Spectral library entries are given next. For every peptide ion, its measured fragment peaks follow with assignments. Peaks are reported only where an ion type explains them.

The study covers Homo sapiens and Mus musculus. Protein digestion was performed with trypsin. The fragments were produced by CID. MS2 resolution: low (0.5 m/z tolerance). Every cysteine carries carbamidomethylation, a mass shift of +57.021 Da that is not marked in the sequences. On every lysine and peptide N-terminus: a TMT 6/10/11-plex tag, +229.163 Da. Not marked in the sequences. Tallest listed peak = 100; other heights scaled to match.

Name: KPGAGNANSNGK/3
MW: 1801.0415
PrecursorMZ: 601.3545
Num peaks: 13
294.1 39 b(1)++
433.2 46 y(2)
492.4 63 b(6)++
527.7 62 b(7)++
547.3 38 y(3)
548.1 18 y(3) M+1
584.7 100 b(8)++
587.3 60 b(1)
588.2 15 b(1) M+1
628.7 44 b(9)++
634.3 49 y(4)
748.3 45 y(5)
749.4 15 y(5) M+1
Probability correct: 99%

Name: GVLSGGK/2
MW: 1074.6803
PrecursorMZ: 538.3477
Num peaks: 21
259.1 8 a(1)
287.2 35 b(1)
358.2 45 a(2)
376.3 16 y(1)
386.2 88 b(2)
387.2 10 b(2) M+1
433.3 19 y(2)
471.3 14 a(3)
490.3 58 y(3)
491.3 10 y(3) M+1
499.3 73 b(3)
500.3 8 b(3) M+1
529.5 96 precursor-H2O++
577.3 96 y(4)
578.5 14 y(4) M+1
586.3 30 b(4)
587.2 11 b(4) M+1
643.4 11 b(5)
690.3 100 y(5)
700.3 8 b(6)
789.4 23 y(6)
Probability correct: 98%